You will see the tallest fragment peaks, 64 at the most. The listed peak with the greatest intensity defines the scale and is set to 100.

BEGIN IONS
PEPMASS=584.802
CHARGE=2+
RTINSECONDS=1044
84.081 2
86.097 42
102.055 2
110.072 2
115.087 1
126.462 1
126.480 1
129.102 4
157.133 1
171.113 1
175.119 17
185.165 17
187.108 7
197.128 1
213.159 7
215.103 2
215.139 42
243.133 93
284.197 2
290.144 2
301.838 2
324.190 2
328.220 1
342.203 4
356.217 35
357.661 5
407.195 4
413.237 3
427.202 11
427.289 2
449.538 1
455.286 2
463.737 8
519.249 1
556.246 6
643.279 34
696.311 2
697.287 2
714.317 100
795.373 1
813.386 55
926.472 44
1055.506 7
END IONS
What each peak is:
m/z 175.119: y1 +R
m/z 290.144: y2 +D
m/z 427.202: y3 +H
m/z 556.246: y4 +E
m/z 643.279: y5 +S
m/z 714.317: y6 +A
m/z 357.661: y6++
m/z 813.386: y7 +V
m/z 407.195: y7++
m/z 926.472: y8 +L
m/z 463.737: y8++
m/z 1055.506: y9 +E
m/z 243.133: b2 +LE
m/z 356.217: b3 +L
m/z 455.286: b4 +V
m/z 696.311: y6-H2O
m/z 697.287: y6-NH3
m/z 795.373: y7-H2O
m/z 519.249: y9-H2O++
m/z 215.139: a2
m/z 328.220: a3
m/z 427.289: a4
m/z 171.113: internal-VA
m/z 185.165: internal-LV-CO
m/z 213.159: internal-LV
m/z 284.197: internal-LVA
m/z 324.190: internal-ELV-H2O
m/z 342.203: internal-ELV
m/z 413.237: internal-ELVA
m/z 86.097: imm L/I
m/z 102.055: imm E
m/z 110.072: imm H
Shortlist:
1. LELVASEHDR - high
PTMs: none | Theoretical neutral mass: 1167.5884 Da | Explained intensity: 96% | Bonds covered: 9 of 9 | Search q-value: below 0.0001 | From protein: Protein BZZ1 (SMACR_03228, A0A8S8ZU97) | Measured neutral mass: 1167.589 Da | Residues the ladder does not order: none

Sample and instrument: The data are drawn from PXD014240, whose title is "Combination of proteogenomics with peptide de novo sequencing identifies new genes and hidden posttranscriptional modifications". The specimen is from Sordaria macrospora. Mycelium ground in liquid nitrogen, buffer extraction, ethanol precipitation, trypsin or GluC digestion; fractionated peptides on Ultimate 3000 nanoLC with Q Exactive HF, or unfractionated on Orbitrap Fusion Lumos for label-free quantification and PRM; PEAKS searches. Sample conditions: strain: R19027 (wild type); genotype: wild type; genome: PRJNA391581; material: mycelium; time: 7 days; medium: BMM liquid medium; method: trypsin digestion, pH 8. For digestion, trypsin was used.